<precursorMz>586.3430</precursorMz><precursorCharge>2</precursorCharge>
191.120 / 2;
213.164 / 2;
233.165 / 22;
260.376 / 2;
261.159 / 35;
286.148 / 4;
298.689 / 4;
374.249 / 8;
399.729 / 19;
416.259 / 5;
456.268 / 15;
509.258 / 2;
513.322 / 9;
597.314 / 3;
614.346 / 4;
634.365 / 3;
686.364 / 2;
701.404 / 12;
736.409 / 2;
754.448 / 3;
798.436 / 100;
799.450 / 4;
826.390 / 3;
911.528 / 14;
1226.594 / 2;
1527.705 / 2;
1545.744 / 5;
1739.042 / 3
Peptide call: FLLPSTPALGR, 0.99
Mods: none; Molecular formula: C55H90N14O14; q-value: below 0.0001; Protein's organism: Mus musculus; Observed mass: 1170.671 Da; Stretches of unproven order: F1-L2, S5-T6, A8-R11
Marked peaks:
191.120 / 2 <unknown>;
213.164 / 2 <unknown>;
233.165 / 22 <a2>;
260.376 / 2 <unknown>;
261.159 / 35 <b2>;
286.148 / 4 <unknown>;
298.689 / 4 <unknown>;
374.249 / 8 <b3>;
399.729 / 19 <y8 2+>;
416.259 / 5 <y4>;
456.268 / 15 <y9 2+>;
509.258 / 2 <unknown>;
513.322 / 9 <y5>;
597.314 / 3 <unknown>;
614.346 / 4 <unknown>;
634.365 / 3 <unknown>;
686.364 / 2 <unknown>;
701.404 / 12 <y7>;
736.409 / 2 <unknown>;
754.448 / 3 <unknown>;
798.436 / 100 <y8>;
799.450 / 4 <unknown>;
826.390 / 3 <unknown>;
911.528 / 14 <y9>;
1226.594 / 2 <unknown>;
1527.705 / 2 <unknown>;
1545.744 / 5 <unknown>;
1739.042 / 3 <unknown>

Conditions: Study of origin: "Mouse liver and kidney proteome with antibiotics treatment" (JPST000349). Derived from Mus musculus. The proteins underwent trypsin digestion. The instrument used was TripleTOF 5600.